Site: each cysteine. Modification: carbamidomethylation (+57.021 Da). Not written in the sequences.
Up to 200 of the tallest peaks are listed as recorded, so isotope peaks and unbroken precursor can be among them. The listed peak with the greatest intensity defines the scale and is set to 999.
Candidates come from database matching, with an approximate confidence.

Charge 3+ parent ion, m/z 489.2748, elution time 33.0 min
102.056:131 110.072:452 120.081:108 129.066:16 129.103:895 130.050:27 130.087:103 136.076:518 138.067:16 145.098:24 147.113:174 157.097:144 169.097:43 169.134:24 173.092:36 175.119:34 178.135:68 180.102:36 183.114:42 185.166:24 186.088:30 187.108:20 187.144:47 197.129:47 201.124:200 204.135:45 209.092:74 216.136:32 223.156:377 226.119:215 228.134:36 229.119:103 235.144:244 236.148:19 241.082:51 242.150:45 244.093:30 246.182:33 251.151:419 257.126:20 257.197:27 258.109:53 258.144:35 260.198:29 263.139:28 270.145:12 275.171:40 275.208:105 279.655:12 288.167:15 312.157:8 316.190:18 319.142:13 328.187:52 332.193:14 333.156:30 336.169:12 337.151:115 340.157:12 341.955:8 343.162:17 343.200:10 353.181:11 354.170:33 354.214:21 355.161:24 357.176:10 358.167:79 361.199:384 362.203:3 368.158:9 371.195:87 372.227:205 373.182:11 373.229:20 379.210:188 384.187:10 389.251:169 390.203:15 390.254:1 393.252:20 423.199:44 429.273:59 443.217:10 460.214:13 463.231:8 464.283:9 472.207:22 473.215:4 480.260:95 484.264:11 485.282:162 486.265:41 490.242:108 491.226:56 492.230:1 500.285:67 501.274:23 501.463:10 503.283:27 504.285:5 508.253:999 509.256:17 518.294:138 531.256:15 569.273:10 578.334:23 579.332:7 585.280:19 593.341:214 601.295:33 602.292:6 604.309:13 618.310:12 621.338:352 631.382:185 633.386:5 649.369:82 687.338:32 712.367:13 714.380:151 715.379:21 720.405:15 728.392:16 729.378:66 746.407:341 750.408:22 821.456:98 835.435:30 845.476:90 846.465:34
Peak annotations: y1 (147.11) | y2 (275.21) | y3 (389.25) | y4 (518.29) | y5 (631.38) | y5(2+) (316.19) | y6 (746.41) | y7 (845.48) | b2 (251.15) | b3 (379.21) | b4 (508.25) | b5 (621.34) | b6 (720.41) | b7 (835.44) | y1-H2O (129.10) | y1-NH3 (130.09) | y2-H2O (257.20) | y3-NH3 (372.23) | y4-H2O (500.29) | y6-H2O (728.39) | y6-NH3 (729.38) | b3-H2O (361.20) | b4-NH3 (491.23) | b5-NH3 (604.31) | a2 (223.16) | a4 (480.26) | a5 (593.34) | internal DL-CO (201.12) | internal DL (229.12) | internal IQ (242.15) | internal EN (244.09) | internal QE (258.11) | internal IVD (328.19) | internal IQE-H2O (353.18) | internal LEN (357.18) | internal IQE (371.20) | internal DLEN (472.21) | immonium E (102.06) | immonium H (110.07) | b3-H2O 13C (362.20) | y3-NH3 13C (373.23) | y3 13C (390.25) | internal DLEN 13C (473.22) | b4-NH3 13C (492.23) | b4 13C (509.26)
Peptide call: HIQEIVDLENKK (99%)
Modified residues: none; Chemical formula: C64H108N18O21; Theoretical neutral mass: 1464.7936 Da; Backbone bonds with an ion: 10 of 11
Probable co-eluting peptide: YVLDNPAGK (2+, m/z 488.76): y2 (204.14) | b2 (263.14) | y3 (275.17) | y5 (486.27) | y6 (601.30) | y7 (714.38)

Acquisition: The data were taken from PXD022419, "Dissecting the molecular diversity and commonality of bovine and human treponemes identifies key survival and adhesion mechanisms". Recorded for this sample: material: cell pellet. Digestion protease: trypsin. MS instrument: Q Exactive.